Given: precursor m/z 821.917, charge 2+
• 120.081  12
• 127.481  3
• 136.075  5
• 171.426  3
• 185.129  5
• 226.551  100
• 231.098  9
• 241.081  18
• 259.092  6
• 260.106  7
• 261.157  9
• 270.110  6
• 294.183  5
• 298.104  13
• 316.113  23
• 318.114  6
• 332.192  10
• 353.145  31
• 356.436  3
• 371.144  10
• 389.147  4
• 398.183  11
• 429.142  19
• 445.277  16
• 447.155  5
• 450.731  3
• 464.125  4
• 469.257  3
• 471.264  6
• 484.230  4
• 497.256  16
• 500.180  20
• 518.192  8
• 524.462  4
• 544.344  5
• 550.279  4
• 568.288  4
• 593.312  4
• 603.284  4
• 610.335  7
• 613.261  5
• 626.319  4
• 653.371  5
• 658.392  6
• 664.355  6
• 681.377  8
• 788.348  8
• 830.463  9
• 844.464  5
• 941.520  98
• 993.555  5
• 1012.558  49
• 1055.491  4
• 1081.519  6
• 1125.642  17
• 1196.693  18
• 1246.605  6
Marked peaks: 261.157 [y3]; 332.192 [y4]; 445.277 [y5]; 544.344 [y6]; 658.392 [y7]; 844.464 [y8]; 941.520 [y9]; 471.264 [y9++]; 1012.558 [y10]; 1125.642 [y11]; 259.092 [b2]; 316.113 [b3]; 447.155 [b4]; 518.192 [b5]; 241.081 [b2-H2O]; 298.104 [b3-H2O]; 429.142 [b4-H2O]; 500.180 [b5-H2O]; 613.261 [b6-H2O]; 231.098 [a2]; 185.129 [internal AL]; 260.106 [internal GMA]; 318.114 [internal EGM]; 389.147 [internal EGMA]; 398.183 [internal PWN]; 610.335 [internal PWNVL]
Sequence: EEGMALAPWNVLAGGK
Conf.: very high
Calculated mass: 1641.8185 Da
Intensity explained: 55%
Order taken from the database: G14-K16

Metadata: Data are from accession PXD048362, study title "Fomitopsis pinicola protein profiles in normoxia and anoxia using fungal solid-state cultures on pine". In terms of species, the sample is from Fomitopsis pinicola. Digestion: trypsin. Note that the instrument was Orbitrap Exploris 480.